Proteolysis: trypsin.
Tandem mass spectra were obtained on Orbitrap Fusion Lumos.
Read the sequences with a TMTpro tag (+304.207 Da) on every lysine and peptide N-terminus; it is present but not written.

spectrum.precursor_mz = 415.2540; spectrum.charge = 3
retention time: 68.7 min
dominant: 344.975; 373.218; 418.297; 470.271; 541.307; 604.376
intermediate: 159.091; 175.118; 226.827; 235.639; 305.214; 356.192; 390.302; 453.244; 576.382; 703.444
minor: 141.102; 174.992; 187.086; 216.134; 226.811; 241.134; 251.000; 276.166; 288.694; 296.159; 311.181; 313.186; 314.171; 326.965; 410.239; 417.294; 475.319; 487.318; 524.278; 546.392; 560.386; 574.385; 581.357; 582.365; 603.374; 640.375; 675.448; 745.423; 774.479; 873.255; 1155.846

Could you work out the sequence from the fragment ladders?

A precursor at m/z 415.2540 with charge 3+ means a neutral mass of 1242.740 Da.

The y-ion series, read from the C-terminus, with a start of 19.018 (water plus a proton):
y1 175.118: +156.100 = R
y2 276.166: +101.048 = T
y3 373.218: +97.052 = P
y4 470.271: +97.053 = P
y5 541.307: +71.036 = A
y6 640.375: +99.068 = V
The whole peptide (MH+) lies 603.37 above the last y ion, matching possibly L/I + W, after taking off the terminal +304.21 (order not shown)

b series | from N-terminus | start H+ (1.007):
b1 418.297: +417.290 = L/I with the terminal +304.21
b2 604.376: +186.079 = W
b3 703.444: +99.068 = V
b4 774.479: +71.035 = A

Peptide: LWVAPPTR | calculated mass: 1242.741 Da. Note that the steps do not separate L from I.

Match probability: 0.99
Interpreted peaks:
- 159.091: imm(W)
- 175.118: y1+
- 235.639: y4++
- 276.166: y2+
- 296.159: int(PPT)
- 305.214: whole tag
- 356.192: y3-NH3+
- 373.218: y3+
- 390.302: a1+
- 418.297: b1+
- 453.244: y4-NH3+
- 470.271: y4+
- 524.278: y5-NH3+
- 541.307: y5+
- 576.382: a2+
- 604.376: b2+
- 640.375: y6+
- 675.448: a3+
- 703.444: b3+
- 774.479: b4+